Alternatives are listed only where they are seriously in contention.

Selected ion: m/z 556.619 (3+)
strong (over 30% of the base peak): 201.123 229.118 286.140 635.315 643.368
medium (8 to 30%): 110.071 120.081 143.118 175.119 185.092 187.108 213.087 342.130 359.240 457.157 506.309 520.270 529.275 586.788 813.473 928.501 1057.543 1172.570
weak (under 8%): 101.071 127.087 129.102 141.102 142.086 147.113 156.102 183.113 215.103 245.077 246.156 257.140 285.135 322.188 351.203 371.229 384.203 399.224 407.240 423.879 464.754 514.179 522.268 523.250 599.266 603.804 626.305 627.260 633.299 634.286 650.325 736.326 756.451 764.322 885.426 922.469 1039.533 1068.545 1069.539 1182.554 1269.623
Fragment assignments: 175.119 = y1 | 246.156 = y2 | 359.240 = y3 | 506.309 = y4 | 643.368 = y5 | 322.188 = y5^2 | 756.451 = y6 | 813.473 = y7 | 407.240 = y7^2 | 928.501 = y8 | 464.754 = y8^2 | 1057.543 = y9 | 529.275 = y9^2 | 1172.570 = y10 | 586.788 = y10^2 | 1269.623 = y11 | 635.315 = y11^2 | 229.118 = b2 | 286.140 = b3 | 399.224 = b4 | 1039.533 = y9-H2O | 520.270 = y9-H2O^2 | 626.305 = y11-H2O^2 | 201.123 = a2 | 371.229 = a4 | 185.092 = int. PD-CO | 213.087 = int. PD | 245.077 = int. DE | 257.140 = int. HF-CO | 285.135 = int. HF | 342.130 = int. PDE | 457.157 = int. PDED | 514.179 = int. PDEDG | 627.260 = int. PDEDGL | 110.071 = Imm-H | 120.081 = Imm-F
Proposed sequence: DLGLPDEDGLHFLAR, probability 0.99
Chemical formula: C74H114N20O24
Theoretical neutral mass: 1666.8315 Da
Matched intensity: 82%
Cleavages seen: 13 of 14
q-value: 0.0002

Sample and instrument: Proteins were proteolysed with trypsin. Tandem mass spectra were obtained by HCD.